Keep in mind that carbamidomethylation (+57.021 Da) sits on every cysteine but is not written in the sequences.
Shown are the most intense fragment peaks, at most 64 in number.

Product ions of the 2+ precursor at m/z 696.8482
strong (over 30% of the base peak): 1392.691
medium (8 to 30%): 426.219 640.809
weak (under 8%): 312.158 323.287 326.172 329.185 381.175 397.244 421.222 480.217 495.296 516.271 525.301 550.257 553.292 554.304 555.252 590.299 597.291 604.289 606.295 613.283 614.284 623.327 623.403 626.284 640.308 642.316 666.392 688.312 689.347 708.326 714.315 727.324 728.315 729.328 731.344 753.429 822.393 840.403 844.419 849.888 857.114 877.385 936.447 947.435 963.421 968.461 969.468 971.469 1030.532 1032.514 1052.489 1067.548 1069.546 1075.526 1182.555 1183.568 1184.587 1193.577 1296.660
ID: LPDVQLNGMYSR
Confidence: 0.90
Other candidates: none close
Formula: C60H97N17O19S
Error: -3.5 ppm
Share of listed intensity explained: 52%
Bonds covered: 7 of 11
From protein: Outer membrane protein TolC (SAMN05444388_101593, A0A1M5GWK1)
Protein positions: 75-86
Neutral mass: 1391.682 Da
Fragment ions:
m/z 326.172: b3
m/z 525.301: a5
m/z 553.292: b5
m/z 613.283: y5
m/z 640.308: y11^2
m/z 666.392: b6
m/z 727.324: y6
m/z 822.393: y7-18
m/z 840.403: y7
m/z 968.461: y8
m/z 1067.548: y9
m/z 1182.555: y10
m/z 1183.568: y10 M+1
m/z 1392.691: p

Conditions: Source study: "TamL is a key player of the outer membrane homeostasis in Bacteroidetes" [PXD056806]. The sample originates from Flavobacterium johnsoniae. Conditions of this sample: medium: CYE medium. Protein cleavage by trypsin. The instrument used was timsTOF Pro.